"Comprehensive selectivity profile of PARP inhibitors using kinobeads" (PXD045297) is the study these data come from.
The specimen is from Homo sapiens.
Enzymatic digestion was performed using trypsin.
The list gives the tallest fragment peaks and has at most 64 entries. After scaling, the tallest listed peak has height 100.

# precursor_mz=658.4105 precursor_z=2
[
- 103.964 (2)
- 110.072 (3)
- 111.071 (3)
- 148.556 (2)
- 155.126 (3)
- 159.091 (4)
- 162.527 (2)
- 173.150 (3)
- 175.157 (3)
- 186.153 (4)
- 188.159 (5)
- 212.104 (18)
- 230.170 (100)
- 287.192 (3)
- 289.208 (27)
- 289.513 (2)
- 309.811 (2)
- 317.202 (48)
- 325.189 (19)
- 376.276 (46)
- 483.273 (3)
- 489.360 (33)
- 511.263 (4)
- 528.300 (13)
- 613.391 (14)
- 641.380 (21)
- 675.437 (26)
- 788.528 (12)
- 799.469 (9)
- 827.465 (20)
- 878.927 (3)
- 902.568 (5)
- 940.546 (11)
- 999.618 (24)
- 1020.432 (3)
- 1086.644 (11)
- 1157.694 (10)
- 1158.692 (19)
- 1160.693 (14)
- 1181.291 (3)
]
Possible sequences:
1. (tmt)-SPNLWLK(tmt) (prob. 99%)
Mass error: -0.1 ppm | Share of listed intensity explained: 82% | Backbone bonds with an ion: 6 of 6 | Organism: Homo sapiens | Neutral mass: 1314.806 Da
Peak annotations:
230.170 intact tag
317.202 b1
376.276 y1
489.360 y2
289.208 a1
675.437 y3
999.618 y6
641.380 b4
827.465 b5
325.189 PNL internal
212.104 PN internal
613.391 a4
528.300 b3
788.528 y4
940.546 b6
799.469 a5
902.568 y5
511.263 PNLW internal
159.091 imm W